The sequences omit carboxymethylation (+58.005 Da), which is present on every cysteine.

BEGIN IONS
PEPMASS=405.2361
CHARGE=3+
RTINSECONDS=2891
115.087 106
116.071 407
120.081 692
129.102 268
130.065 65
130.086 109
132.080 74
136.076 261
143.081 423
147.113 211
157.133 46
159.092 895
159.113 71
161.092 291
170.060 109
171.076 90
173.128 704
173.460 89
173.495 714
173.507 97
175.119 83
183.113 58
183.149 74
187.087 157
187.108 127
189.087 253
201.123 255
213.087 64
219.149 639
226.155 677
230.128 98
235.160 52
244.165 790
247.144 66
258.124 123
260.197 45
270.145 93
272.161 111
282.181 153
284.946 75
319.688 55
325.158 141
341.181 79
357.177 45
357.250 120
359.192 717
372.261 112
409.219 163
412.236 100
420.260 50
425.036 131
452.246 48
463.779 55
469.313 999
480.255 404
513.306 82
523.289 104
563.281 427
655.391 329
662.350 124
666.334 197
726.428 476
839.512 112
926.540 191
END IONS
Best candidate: STVSLAWPKPK, 99%
PTMs: none | Molecular formula: C57H92N14O15 | Mass error: -0.2 ppm | Intensity explained: 43% | Bonds covered: 9 of 10 | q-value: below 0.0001 | Measured neutral mass: 1212.686 Da
Matched peaks: 129.10: y1-H2O; 130.09: y1-NH3; 147.11: y1; 159.09: W immonium; 161.09: a2; 171.08: b2-H2O; 189.09: b2; 226.16: y2-H2O; 235.16: y4++; 244.17: y2; 270.15: b3-H2O; 272.16: internal SLA; 319.69: y5-NH3++; 357.18: b4-H2O; 372.26: y3; 412.24: internal WPK; 420.26: y7++; 463.78: y8++; 469.31: y4; 513.31: y9++; 655.39: y5; 726.43: y6; 839.51: y7; 926.54: y8

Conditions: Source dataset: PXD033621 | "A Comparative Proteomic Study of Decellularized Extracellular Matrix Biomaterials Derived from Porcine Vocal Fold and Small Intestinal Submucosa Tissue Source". Sample organism: Sus scrofa. Experimental condition: material: vocal fold; treatment: decellularized. The proteins underwent trypsin digestion. Acquisition instrument: Orbitrap Fusion.